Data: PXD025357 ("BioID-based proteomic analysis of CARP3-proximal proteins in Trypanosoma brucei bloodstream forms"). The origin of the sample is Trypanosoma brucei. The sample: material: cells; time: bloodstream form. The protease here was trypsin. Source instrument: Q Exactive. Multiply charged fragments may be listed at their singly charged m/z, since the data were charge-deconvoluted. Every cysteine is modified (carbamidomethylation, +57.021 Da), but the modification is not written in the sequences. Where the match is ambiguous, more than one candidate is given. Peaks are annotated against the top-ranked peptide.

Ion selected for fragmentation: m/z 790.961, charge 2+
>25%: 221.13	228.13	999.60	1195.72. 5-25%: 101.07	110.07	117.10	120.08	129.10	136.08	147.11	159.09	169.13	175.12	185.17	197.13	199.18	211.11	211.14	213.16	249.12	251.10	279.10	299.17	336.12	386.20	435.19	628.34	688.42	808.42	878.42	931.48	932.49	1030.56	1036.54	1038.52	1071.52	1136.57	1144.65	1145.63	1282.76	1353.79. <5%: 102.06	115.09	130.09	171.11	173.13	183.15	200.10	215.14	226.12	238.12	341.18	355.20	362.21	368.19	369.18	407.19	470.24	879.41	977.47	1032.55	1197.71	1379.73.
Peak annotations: 101.07 [imm. Q], 120.08 [imm. F], 169.13 [internal PV-CO], 171.11 [internal VA], 175.12 [y1], 183.15 [internal PL-CO], 197.13 [internal PV], 200.10 [internal QA], 211.11 [b2-NH3], 211.14 [internal PL], 215.14 [internal LT], 228.13 [b2], 299.17 [b3], 355.20 [internal ASPV], 368.19 [b4-H2O], 369.18 [b4-NH3], 386.20 [b4], 688.42 [y6], 999.60 [y9], 1195.72 [y11], 1282.76 [y12], 1353.79 [y13]
Proposed peptides:
* VQASPVPLTPVVAFR (confidence 90%)
Mods: none | Explained intensity: 54% | Cleavages seen: 6 of 14 | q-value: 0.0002 | Protein: Mitochondrial carrier protein, putative (Tb11.02.2960, Q385N9) | Location: 222-236